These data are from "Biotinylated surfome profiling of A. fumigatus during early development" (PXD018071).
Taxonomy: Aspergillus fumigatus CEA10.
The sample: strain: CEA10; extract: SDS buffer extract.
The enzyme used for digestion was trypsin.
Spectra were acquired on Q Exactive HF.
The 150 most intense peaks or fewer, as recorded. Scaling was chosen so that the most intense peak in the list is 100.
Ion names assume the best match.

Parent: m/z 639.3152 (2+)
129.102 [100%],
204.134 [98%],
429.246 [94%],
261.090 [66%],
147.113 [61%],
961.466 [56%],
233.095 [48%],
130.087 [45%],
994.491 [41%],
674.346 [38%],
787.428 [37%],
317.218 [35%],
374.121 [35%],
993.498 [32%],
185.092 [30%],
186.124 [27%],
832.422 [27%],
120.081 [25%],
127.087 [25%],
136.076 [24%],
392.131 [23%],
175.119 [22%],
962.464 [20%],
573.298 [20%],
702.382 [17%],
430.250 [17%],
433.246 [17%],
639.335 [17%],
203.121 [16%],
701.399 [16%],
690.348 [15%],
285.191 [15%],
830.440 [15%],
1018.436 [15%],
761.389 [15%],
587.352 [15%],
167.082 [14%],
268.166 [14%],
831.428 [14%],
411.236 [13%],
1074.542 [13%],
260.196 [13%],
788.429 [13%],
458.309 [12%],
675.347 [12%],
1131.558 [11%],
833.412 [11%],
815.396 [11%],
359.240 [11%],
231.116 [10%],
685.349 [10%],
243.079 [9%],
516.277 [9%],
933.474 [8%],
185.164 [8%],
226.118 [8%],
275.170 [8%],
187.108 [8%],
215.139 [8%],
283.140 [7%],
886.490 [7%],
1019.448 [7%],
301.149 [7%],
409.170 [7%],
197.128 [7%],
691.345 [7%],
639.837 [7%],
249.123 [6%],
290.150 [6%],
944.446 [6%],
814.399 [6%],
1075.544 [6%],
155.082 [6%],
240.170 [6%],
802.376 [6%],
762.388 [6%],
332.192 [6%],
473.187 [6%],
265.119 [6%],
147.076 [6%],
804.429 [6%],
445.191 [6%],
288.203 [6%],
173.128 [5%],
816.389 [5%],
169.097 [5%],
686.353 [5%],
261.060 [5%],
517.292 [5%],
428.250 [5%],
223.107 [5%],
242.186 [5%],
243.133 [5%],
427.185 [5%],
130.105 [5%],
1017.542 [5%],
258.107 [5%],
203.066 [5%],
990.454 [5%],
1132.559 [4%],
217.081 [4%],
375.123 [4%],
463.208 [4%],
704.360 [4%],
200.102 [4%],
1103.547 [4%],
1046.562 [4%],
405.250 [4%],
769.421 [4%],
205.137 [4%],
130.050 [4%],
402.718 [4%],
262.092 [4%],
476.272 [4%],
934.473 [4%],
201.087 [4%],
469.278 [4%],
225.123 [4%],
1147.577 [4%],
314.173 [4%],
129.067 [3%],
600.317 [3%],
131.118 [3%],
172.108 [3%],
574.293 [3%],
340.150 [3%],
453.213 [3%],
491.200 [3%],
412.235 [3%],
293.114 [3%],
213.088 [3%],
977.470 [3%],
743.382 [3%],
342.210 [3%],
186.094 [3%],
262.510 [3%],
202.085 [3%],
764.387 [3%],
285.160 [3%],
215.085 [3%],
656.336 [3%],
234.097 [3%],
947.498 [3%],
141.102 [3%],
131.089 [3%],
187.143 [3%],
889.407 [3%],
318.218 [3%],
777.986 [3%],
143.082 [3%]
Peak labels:
y1 147.113
y2 204.134
y3 275.170
y4 332.192
y5 429.246
y6 516.277
y7 573.298
y8 674.346
y9 787.428
y10 886.490
y11 1017.542
b2 261.090
b3 392.131
b4 491.200
y1-H2O 129.102
y1-NH3 130.087
y2-H2O 186.124
y2-NH3 187.108
y8-H2O 656.336
y9-H2O 769.421
y12-NH3 1131.558
b2-H2O 243.079
b3-H2O 374.121
b4-H2O 473.187
a2 233.095
int PGA 226.118
int PGAG 283.140
y1-H2O iso1 130.105
y1-NH3 iso1 131.089
y2 iso1 205.137
a2 iso1 234.097
b2 iso1 262.092
b3-H2O iso1 375.123
y5 iso1 430.250
y8 iso1 675.347
y9 iso1 788.429
y12-NH3 iso1 1132.559
Assignment: EMMVITGSPGAGK (firm)
Modifications: none; Theoretical neutral mass: 1276.6155 Da; Explained intensity: 46%; Protein: Nephrocystin 3-like N-terminal domain-containing protein (KXV57_000471, A0A9P8N8D5); Precursor neutral mass: 1276.616 Da; Stretches of unproven order: E1-M2